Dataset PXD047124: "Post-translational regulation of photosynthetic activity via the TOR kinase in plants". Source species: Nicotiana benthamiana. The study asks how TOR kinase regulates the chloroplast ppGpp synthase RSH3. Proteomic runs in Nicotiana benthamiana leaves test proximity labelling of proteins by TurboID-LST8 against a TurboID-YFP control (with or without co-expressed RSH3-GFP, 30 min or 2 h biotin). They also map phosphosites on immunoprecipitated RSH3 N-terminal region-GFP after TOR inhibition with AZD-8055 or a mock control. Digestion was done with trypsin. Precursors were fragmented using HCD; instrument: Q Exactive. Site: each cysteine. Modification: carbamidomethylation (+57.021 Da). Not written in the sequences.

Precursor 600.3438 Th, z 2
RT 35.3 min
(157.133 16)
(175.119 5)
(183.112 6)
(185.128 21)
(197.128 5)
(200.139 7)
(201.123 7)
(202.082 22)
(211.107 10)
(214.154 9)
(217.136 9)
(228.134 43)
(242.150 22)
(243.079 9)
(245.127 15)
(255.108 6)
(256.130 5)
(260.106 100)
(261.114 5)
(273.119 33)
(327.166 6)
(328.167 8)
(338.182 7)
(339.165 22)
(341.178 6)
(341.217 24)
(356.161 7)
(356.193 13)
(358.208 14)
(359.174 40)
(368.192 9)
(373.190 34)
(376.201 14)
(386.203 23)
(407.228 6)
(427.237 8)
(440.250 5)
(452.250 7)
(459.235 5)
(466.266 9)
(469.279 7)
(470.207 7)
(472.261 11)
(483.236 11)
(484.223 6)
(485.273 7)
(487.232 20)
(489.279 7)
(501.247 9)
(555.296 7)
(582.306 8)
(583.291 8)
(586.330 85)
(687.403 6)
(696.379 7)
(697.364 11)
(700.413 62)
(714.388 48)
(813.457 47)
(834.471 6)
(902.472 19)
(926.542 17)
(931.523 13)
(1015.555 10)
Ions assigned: 157.133: a2 | 185.128: b2 | 586.330: y5-NH3 | 700.413: y6 | 902.472: y8 | 1015.555: y9
Leading candidate: ALLSDPAFRPL
Confidence: 45%
Precursor neutral mass: 1198.673 Da